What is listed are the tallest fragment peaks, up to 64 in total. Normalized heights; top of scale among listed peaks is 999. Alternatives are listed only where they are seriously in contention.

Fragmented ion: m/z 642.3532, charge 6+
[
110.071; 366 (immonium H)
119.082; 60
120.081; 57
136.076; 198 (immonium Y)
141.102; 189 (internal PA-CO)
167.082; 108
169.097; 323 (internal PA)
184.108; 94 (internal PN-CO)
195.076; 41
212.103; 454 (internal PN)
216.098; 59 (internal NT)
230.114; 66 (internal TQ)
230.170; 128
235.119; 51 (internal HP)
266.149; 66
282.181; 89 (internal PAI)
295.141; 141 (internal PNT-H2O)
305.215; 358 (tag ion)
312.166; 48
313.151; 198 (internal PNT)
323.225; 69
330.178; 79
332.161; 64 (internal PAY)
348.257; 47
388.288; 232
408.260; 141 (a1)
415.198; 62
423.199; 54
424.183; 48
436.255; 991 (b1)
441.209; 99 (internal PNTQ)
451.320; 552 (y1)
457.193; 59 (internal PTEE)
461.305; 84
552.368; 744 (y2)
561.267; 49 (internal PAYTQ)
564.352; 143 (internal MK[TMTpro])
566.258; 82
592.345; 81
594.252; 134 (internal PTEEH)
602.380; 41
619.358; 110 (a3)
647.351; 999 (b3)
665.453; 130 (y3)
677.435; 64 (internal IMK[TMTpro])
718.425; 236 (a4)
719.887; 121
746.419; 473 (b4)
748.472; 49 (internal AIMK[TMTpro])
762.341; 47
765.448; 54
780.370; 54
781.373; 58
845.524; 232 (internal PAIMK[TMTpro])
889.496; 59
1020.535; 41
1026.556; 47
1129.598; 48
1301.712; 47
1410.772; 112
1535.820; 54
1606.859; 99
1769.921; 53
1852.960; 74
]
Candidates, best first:
1) [TMTpro]-MPNVPNTQPAIMK[TMTpro]PTEEHPAYTQITK[TMTpro] - 60%
Precursor neutral mass: 3848.076 Da

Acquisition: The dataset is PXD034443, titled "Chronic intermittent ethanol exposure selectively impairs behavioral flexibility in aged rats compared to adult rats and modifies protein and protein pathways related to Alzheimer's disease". The sample material stems from Rattus norvegicus. Proteins were subjected to digestion with trypsin. Mass spectrometer used: Q Exactive HF.